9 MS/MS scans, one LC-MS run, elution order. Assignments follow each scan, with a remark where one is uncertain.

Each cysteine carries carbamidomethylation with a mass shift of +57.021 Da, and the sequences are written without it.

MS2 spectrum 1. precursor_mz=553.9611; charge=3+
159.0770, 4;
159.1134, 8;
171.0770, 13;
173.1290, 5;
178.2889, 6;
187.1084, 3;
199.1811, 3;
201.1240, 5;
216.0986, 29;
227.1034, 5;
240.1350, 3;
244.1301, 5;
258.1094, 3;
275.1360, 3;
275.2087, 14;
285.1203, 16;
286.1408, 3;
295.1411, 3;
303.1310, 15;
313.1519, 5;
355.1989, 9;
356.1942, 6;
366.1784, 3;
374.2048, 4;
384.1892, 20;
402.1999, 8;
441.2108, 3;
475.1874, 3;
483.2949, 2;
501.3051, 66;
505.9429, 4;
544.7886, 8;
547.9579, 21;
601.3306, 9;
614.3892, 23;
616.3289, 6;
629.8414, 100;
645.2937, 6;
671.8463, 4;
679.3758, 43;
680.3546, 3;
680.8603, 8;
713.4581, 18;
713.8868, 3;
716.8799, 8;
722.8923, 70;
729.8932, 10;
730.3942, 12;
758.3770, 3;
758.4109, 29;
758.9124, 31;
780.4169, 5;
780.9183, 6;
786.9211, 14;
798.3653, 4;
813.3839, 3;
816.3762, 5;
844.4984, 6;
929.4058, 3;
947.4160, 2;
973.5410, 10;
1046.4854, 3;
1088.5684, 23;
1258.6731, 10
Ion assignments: no assignments
Potential peptides: not identified

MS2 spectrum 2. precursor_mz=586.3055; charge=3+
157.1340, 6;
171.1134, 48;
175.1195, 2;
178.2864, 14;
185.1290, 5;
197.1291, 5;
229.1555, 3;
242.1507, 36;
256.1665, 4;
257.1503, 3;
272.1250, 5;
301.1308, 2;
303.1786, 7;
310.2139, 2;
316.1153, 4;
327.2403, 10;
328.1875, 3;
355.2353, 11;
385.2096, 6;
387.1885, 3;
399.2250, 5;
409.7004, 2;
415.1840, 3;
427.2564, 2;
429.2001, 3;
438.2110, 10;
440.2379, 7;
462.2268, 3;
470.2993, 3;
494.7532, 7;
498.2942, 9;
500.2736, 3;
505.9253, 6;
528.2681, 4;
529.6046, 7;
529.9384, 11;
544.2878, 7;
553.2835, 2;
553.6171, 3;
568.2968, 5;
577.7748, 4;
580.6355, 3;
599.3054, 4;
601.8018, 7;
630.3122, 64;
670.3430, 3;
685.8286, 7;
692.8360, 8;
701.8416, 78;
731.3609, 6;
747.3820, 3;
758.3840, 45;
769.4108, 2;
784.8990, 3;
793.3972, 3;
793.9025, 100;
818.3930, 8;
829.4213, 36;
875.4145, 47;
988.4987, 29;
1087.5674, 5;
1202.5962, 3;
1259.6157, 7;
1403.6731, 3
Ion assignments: y1 (175.1195); y3 (303.1786); y4 (440.2379); y5 (568.2968); y6 (731.3609); y7 (818.3930); y7++ (409.7004); y8 (875.4145); y8++ (438.2110); y9 (988.4987); y9++ (494.7532); y10 (1087.5674); y10++ (544.2878); y11 (1202.5962); y11++ (601.8018); y12 (1259.6157); y12++ (630.3122); y13++ (701.8416); y14++ (758.3840); y14+++ (505.9253); y15++ (793.9025); y15+++ (529.6046); y16++ (829.4213); y16+++ (553.2835); b2 (171.1134); b3 (242.1507); b4 (355.2353); b5 (498.2942); b7 (670.3430); b8 (769.4108); y13-H2O++ (692.8360); y15-H2O++ (784.8990); b15-H2O++ (747.3820); a4 (327.2403); a5 (470.2993); p-NH3+++ (580.6355); internal-AL-CO (157.1340); internal-AL (185.1290); internal-LE(+14.02)-CO (229.1555); internal-AAL (256.1665); internal-LE(+14.02) (257.1503); internal-GDV (272.1250); internal-E(+14.02)GD (316.1153); internal-ALE(+14.02) (328.1875); internal-ALE(+14.02)G (385.2096); internal-AALE(+14.02) (399.2250); internal-E(+14.02)GDV (415.1840); internal-LE(+14.02)GD (429.2001); y15+++ 13C (529.9384); y16+++ 13C (553.6171)
Potential peptides:
  VAALE(+14.02)GDVLGSYQHGAR: good, 90%
PTMs: methylation on E5 | Chemical formula: C76H121N23O25 | Monoisotopic mass: 1755.8904 Da | Error: +2.4 ppm | Share of listed intensity explained: 92% | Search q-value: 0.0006 | Protein: Elongation factor Ts (tsf, P0A6P3) | Residues whose order the peaks leave open: G15-A16

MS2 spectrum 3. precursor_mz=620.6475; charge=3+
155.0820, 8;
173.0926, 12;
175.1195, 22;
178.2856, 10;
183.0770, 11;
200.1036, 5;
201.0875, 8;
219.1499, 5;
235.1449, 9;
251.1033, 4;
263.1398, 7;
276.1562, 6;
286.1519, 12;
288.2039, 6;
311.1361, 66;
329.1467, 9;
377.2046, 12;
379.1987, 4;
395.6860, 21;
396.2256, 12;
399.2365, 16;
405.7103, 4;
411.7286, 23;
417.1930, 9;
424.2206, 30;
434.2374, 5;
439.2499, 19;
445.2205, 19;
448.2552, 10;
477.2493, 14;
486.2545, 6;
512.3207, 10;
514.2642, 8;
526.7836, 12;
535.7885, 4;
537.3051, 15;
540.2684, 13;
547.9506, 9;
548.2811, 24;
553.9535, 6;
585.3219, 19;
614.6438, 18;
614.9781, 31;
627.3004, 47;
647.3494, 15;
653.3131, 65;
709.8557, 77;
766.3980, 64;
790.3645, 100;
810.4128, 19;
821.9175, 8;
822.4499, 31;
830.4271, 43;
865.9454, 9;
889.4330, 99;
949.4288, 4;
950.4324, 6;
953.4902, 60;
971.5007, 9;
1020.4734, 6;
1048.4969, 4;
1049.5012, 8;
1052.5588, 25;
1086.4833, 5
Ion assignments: y1 (175.1195); y4 (434.2374); y5 (548.2811); y6 (647.3494); y7 (810.4128); y7++ (405.7103); b9 (949.4288); b10 (1048.4969); a2 (219.1499); b9 13C (950.4324); b10 13C (1049.5012)
Potential peptides:
  FVNEVDSSAVYVNASTR via the M+2 peak: fair, 80%
  other: speculative, 20%

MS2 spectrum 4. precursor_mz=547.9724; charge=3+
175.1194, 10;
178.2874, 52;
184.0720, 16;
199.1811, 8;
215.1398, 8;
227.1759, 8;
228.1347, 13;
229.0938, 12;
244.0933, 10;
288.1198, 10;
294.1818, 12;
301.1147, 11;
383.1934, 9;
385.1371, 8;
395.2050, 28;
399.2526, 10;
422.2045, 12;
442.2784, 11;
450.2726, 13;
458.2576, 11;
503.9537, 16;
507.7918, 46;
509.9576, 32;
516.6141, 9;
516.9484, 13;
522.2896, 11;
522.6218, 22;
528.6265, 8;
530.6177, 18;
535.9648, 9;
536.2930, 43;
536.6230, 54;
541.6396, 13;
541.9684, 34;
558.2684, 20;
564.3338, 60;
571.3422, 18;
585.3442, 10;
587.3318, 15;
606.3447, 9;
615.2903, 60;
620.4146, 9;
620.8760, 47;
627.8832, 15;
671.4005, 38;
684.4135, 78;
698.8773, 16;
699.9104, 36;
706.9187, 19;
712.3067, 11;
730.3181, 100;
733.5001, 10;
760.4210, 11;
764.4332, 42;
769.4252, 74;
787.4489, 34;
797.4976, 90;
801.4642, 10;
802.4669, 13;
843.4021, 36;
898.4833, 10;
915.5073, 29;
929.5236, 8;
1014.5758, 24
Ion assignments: y1 (175.1194); y3 (395.2050); y4 (558.2684); y5 (615.2903); y6 (730.3181); y7 (843.4021); y7++ (422.2045); b5 (585.3442); b6 (684.4135); b7 (797.4976); b7++ (399.2526); y6-H2O (712.3067); y12-H2O++ (698.8773); b6-CH4SO (620.4146); b7-CH4SO (733.5001)
Potential peptides:
  KPM(+15.99)VLVILDGYGYR via the M+2 peak: firm, 98%
PTMs: oxidation on M3 | Chemical formula: C76H122N18O20S | Monoisotopic mass: 1638.8803 Da | Share of listed intensity explained: 32% | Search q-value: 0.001 | Protein: 2,3-bisphosphoglycerate-independent phosphoglycerate mutase (gpmI, Q8XDE9) | Residues whose order the peaks leave open: K1-L5, G12-Y13

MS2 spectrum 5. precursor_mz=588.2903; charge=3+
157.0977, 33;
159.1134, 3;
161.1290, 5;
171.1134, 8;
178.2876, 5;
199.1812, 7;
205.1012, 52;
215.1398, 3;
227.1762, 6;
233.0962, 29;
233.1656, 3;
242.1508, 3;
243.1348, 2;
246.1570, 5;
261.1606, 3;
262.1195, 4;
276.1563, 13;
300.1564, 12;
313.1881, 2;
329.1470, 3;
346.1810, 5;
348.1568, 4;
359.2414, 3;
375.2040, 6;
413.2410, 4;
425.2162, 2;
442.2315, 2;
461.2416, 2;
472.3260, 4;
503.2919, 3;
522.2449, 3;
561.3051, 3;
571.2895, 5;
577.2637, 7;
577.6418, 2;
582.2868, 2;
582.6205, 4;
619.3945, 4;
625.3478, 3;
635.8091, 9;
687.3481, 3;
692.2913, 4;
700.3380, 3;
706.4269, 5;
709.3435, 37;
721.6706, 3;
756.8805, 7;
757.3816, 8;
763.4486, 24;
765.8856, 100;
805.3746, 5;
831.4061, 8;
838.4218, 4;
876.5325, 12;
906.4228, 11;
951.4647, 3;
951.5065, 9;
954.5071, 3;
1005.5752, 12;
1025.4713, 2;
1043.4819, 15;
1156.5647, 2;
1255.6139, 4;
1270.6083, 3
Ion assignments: no assignments
Potential peptides: no confident match

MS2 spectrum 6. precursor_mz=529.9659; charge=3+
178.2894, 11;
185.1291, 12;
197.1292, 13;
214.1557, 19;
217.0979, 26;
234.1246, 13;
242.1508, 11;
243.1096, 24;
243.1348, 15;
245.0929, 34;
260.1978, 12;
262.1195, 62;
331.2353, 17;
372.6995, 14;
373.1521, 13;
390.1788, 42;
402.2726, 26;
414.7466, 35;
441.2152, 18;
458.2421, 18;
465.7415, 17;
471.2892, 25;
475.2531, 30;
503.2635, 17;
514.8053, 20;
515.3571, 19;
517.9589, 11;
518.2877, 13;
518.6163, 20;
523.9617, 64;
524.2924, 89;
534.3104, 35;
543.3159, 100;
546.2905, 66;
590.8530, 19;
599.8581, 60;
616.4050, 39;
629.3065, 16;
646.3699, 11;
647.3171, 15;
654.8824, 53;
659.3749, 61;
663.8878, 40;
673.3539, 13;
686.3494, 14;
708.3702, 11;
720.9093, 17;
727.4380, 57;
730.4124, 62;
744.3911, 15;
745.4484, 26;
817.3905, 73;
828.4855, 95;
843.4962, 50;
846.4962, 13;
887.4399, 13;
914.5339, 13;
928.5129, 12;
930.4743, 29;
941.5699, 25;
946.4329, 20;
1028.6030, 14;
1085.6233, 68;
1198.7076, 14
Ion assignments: no assignments
Potential peptides: unknown

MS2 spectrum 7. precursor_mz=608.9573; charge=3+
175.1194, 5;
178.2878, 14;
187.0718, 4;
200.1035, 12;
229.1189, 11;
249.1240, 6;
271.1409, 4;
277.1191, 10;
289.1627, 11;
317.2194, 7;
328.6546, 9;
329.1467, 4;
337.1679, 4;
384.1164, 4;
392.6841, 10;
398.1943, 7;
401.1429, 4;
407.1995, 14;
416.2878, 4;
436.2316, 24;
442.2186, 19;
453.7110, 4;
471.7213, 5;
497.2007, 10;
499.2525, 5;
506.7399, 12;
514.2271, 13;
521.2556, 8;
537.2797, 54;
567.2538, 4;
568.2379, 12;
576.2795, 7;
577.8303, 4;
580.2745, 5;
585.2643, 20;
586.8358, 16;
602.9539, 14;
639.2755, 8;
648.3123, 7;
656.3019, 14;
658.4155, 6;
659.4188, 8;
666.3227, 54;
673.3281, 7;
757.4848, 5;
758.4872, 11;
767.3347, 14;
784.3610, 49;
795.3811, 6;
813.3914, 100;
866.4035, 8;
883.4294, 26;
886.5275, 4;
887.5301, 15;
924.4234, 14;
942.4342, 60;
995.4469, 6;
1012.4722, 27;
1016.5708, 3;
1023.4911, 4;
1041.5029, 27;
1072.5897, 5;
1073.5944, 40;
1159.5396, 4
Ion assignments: y1 (175.1194); y2 (289.1627); y3 (436.2316); y4 (537.2797); y5 (666.3227); y6 (813.3914); y6++ (407.1995); y7 (942.4342); y7++ (471.7213); y8 (1041.5029); y8++ (521.2556); b4 (401.1429); b5 (514.2271); b6 (585.2643); b7 (656.3019); b8 (784.3610); b9 (883.4294); b10 (1012.4722); b11 (1159.5396); y5-H2O (648.3123); y6-H2O (795.3811); y6-H2O++ (398.1943); y7-H2O (924.4234); y8-H2O (1023.4911); y9-H2O++ (576.2795); b4-NH3 (384.1164); b5-NH3 (497.2007); b6-H2O (567.2538); b6-NH3 (568.2379); b7-NH3 (639.2755); b8-NH3 (767.3347); b9-NH3 (866.4035); b10-NH3 (995.4469); p-H2O+++ (602.9539); internal-AQ (200.1035); internal-VE (229.1189); internal-TF (249.1240); internal-AAQ (271.1409); internal-EF (277.1191)
Potential peptides:
  N(+0.98)GNNLAAQVEFETFNR: tentative, 60%
  NGN(+0.98)NLAAQVEFETFNR: speculative, 25%
  NGNN(+0.98)LAAQVEFETFNR: speculative, 10%
Protein: RNA polymerase-associated protein RapA (rapA, P60241)

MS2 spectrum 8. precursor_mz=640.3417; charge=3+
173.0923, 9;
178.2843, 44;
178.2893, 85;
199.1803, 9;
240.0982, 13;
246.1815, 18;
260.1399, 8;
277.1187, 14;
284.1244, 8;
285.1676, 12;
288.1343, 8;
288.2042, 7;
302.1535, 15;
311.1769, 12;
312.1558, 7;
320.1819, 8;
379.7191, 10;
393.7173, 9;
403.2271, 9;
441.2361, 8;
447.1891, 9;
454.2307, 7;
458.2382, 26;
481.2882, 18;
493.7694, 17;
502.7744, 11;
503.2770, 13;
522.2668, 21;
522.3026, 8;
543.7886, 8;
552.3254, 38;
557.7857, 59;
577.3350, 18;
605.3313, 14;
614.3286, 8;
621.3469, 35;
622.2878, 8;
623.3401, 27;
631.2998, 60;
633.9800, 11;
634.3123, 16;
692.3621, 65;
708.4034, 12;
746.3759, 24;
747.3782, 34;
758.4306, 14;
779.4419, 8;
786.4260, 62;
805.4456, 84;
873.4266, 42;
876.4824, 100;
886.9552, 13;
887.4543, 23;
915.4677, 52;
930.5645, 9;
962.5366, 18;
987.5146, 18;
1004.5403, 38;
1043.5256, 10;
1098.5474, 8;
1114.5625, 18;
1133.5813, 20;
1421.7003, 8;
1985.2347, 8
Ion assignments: y2 (246.1815); y4 (577.3350); y5 (692.3621); y6 (805.4456); y6++ (403.2271); y7 (876.4824); y8 (1004.5403); y8++ (502.7744); y9 (1133.5813); b2 (285.1676); b4 (481.2882); b5 (552.3254); b6++ (320.1819); b7 (786.4260); b7++ (393.7173); b8 (915.4677); b8++ (458.2382); b9 (1043.5256); b9++ (522.2668); b10 (1114.5625); b10++ (557.7857); b11++ (614.3286); b15++ (886.9552); y8-NH3 (987.5146); y8-H2O++ (493.7694); y12-NH3 (1421.7003); b6-H2O (621.3469); b6-H2O++ (311.1769); a7 (758.4306); internal-FE (277.1187); internal-LDW(+31.99) (447.1891); y8++ 13C (503.2770); b15++ 13C (887.4543)
Potential peptides:
  RQPVASFEQALDW(+31.99)LVK: good, 90%
PTMs: dioxidation on W13 | Chemical formula: C87H135N23O26 | Monoisotopic mass: 1917.9949 Da | Error: +4.4 ppm | Share of listed intensity explained: 61% | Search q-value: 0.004 | Protein: DNA gyrase subunit B (gyrB, P0AES7) | Residues whose order the peaks leave open: R1-Q2, P3-V4, W13-L14

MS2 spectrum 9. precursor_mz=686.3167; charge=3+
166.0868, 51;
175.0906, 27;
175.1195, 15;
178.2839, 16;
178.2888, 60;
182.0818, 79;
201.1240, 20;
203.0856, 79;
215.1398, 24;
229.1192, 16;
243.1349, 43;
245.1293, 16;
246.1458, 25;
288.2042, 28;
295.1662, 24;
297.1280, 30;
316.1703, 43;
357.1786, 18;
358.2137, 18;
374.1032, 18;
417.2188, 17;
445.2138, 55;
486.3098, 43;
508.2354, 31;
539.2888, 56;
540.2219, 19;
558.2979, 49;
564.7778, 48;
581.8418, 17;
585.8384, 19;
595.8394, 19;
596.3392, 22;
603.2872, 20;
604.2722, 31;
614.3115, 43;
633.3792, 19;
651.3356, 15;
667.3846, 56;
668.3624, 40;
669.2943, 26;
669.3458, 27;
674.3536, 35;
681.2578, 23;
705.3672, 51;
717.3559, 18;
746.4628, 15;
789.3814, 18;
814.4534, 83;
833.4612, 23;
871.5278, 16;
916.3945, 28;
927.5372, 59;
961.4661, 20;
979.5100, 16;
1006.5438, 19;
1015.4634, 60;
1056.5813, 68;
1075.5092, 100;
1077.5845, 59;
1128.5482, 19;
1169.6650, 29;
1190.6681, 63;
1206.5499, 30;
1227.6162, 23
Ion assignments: y1 (175.1195); y5 (604.2722); y6 (717.3559)
Potential peptides:
  CFEDNGLLYDLLEQN(+0.98)GR: speculative, 35%
  CFEDNGLLYDLLEQ(+0.98)NGR: speculative, 5%
  other: tentative, 60%

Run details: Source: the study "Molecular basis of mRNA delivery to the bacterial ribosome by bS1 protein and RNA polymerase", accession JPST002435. The origin of the sample is Escherichia coli. The study examines how the 30S ribosomal subunit is recruited to mRNAs by ribosomal protein bS1 and RNA polymerase, combining cryo-EM, single-molecule fluorescence and whole-cell cross-linking mass spectrometry. These runs are peptide size-exclusion fractions of one cross-linked E. coli sample enriched by RNA polymerase (RpoB) pull-down, each injected once or twice. Sample details: fraction: peptide SEC fraction 10. Digestion of the proteins employed trypsin. The mass spectrometer used was Orbitrap Fusion Lumos, with HCD as the fragmentation method.